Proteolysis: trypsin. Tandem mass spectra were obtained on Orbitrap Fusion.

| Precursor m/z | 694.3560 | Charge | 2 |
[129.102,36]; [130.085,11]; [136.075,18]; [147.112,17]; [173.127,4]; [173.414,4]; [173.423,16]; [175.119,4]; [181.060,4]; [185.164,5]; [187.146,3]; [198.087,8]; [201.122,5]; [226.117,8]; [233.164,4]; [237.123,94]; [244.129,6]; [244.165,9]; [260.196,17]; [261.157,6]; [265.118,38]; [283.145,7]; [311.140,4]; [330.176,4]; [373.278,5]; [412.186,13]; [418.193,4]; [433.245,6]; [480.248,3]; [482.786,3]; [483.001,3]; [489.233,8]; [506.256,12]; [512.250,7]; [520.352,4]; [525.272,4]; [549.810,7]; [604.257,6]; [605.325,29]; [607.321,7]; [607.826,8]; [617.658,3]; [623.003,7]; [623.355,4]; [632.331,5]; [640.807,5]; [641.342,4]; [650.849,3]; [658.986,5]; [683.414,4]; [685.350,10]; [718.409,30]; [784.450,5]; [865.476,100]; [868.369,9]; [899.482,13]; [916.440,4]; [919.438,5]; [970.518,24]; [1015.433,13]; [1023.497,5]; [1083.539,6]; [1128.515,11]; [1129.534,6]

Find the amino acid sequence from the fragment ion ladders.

From precursor m/z 694.3560 and charge 2+, the neutral mass comes to 1386.697 Da.

The y series is read from the C-terminus and starts from water plus a proton (19.018):
y1 147.112: +128.094 = K
y2 260.196: +113.084 = L/I
y3 373.278: +113.082 = L/I
y4 520.352: +147.074 = F
y5 683.414: +163.062 = Y
y6 784.450: +101.036 = T
y7 899.482: +115.032 = D
y8 970.518: +71.036 = A
MH+ minus the last y ion: 417.19 = an unassigned stretch

The b series goes from the N-terminus, and its starting value is a proton (1.007):
b(n) 418.193: +417.186 = an unassigned stretch
b(n) 489.233: +71.040 = A
b(n) 604.257: +115.024 = D
b(n) 868.369: +264.112 = a gap that fits T + Y (order open)
b(n) 1015.433: +147.064 = F
b(n) 1128.515: +113.082 = L/I
From the last b ion up to MH+ less water: 241.18 = a gap that fits K + L/I (order open)

These singly charged ions give only part of the sequence: [417.186]ADTYFLLK. Any L could be I.

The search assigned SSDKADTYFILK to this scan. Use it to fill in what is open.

SSDK weighs 417.186, for the gap of 417.186.
Total: 1386.703 Da calculated, 1386.697 Da from the precursor.

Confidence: confident
Peak identities:
ion	m/z
y1	147.11
y2	260.20
y3	373.28
y4	520.35
y5	683.41
y6	784.45
y7	899.48
y8	970.52
y9^2+	549.81
y10^2+	607.32
y11^2+	650.85
b4	418.19
b5	489.23
b6	604.26
b8	868.37
b9	1015.43
b10	1128.52
y1-18	129.10
y1-17	130.09
precursor-18^2+	685.35
int(TYF)	412.19
int(TYFI)	525.27
Imm-Y	136.08
y10^2+ isotope	607.83